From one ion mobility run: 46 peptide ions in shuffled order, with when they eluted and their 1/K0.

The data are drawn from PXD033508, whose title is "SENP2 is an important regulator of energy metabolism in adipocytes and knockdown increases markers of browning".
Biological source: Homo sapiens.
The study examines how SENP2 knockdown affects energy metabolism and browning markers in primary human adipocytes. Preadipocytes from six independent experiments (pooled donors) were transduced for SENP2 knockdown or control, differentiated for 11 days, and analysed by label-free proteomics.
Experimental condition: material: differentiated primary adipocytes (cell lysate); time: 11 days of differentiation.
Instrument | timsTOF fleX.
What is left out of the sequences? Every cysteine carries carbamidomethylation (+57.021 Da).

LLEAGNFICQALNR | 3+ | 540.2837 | 60.1 min | 0.795
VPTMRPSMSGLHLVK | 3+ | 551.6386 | 29.2 min | 0.861
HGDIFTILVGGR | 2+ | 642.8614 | 57.0 min | 0.928
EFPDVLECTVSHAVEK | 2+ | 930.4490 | 49.7 min | 1.164
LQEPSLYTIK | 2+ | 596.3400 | 32.6 min | 0.902
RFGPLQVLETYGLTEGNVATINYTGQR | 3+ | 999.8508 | 74.5 min | 0.989
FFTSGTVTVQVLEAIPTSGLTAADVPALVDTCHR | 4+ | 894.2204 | 79.3 min | 1.112
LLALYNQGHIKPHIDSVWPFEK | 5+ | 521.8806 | 50.4 min | 0.810
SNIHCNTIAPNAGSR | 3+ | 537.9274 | 5.8 min | 0.781
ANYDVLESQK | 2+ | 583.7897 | 17.3 min | 0.881
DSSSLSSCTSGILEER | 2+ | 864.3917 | 31.7 min | 1.052
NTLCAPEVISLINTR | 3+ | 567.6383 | 59.2 min | 0.855
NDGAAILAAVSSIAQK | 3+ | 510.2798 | 66.7 min | 0.835
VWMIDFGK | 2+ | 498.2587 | 54.4 min | 0.821
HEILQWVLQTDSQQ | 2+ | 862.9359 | 56.3 min | 1.044
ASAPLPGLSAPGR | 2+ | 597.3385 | 25.5 min | 0.889
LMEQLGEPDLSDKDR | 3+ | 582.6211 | 25.0 min | 0.846
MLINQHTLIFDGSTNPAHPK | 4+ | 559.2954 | 35.2 min | 0.881
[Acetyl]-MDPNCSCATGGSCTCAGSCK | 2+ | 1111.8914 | 10.6 min | 1.160
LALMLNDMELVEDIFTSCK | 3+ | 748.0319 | 80.8 min | 0.955
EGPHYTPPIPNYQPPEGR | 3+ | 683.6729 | 28.5 min | 0.844
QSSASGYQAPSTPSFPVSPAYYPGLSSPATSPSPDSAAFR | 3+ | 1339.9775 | 57.9 min | 1.116
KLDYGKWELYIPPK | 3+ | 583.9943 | 42.7 min | 0.893
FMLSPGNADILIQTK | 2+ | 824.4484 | 55.4 min | 1.052
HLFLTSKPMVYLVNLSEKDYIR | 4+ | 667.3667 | 61.0 min | 0.949
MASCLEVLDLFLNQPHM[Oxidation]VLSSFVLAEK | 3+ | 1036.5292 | 80.5 min | 1.035
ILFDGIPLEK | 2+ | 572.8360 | 51.8 min | 0.872
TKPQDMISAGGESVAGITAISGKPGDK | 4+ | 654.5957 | 37.0 min | 0.912
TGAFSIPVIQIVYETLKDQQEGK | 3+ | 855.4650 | 80.3 min | 1.025
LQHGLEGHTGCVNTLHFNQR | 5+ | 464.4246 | 14.8 min | 0.812
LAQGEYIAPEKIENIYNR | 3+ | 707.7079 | 36.2 min | 0.890
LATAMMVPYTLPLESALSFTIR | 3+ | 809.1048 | 80.6 min | 1.044
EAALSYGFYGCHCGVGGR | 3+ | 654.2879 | 30.1 min | 0.867
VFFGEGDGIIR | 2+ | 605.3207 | 44.4 min | 0.885
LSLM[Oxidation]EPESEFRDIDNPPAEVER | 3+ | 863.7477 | 42.6 min | 0.933
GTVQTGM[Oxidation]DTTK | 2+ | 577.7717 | 3.8 min | 0.834
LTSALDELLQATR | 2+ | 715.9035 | 66.1 min | 0.955
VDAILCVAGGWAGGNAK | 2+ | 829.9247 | 49.8 min | 1.044
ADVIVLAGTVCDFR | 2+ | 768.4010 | 53.5 min | 0.997
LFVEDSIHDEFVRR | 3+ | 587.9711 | 35.7 min | 0.829
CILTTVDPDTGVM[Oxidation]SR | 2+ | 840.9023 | 29.4 min | 1.035
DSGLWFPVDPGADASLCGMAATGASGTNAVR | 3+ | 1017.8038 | 70.6 min | 1.161
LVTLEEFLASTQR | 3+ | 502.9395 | 73.6 min | 0.792
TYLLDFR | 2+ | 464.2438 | 45.5 min | 0.822
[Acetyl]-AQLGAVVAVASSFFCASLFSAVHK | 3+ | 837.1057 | 82.7 min | 1.065
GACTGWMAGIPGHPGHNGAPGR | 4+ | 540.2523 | 25.1 min | 0.873